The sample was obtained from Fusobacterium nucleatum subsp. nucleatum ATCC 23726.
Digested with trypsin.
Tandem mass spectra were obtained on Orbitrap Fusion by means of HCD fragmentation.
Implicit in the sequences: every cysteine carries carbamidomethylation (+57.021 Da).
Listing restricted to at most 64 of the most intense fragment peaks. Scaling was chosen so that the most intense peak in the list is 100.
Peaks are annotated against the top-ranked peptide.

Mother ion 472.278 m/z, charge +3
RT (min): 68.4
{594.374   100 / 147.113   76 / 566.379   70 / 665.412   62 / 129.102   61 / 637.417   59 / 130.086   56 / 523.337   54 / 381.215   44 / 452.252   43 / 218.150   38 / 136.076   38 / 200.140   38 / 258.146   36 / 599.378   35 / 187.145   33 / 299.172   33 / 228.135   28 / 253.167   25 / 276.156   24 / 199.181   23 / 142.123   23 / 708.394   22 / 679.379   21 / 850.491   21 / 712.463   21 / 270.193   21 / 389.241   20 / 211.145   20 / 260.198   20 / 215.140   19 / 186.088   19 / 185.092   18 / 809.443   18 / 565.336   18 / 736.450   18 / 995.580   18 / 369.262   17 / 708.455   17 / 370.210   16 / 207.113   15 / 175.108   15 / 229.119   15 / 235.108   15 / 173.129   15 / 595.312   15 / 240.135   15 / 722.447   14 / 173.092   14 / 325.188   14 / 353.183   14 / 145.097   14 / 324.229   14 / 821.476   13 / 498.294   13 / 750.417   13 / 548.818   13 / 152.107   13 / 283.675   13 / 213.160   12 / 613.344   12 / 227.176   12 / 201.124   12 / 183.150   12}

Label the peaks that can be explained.
129.102 y1-H2O, 130.086 y1-NH3, 136.076 imm(Y), 147.113 y1, 186.088 internal AN, 200.140 y2-H2O, 201.124 y2-NH3, 207.113 internal AY-CO, 218.150 y2, 228.135 internal NL, 235.108 internal AY, 253.167 b2-NH3, 270.193 b2, 299.172 internal ANL, 325.188 internal VPGA, 369.262 b3, 370.210 internal AANL, 381.215 y3, 452.252 y4, 523.337 b5, 565.336 y5, 566.379 a6, 594.374 b6, 637.417 a7, 665.412 b7, 679.379 y6, 708.455 a8, 736.450 b8, 750.417 y7, 850.491 b9

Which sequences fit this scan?
  LRVPGAAANLAYAK: 99%

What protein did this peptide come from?
Sialic acid-binding periplasmic protein SiaP (siaP, D5RBC6), residues 168 to 181.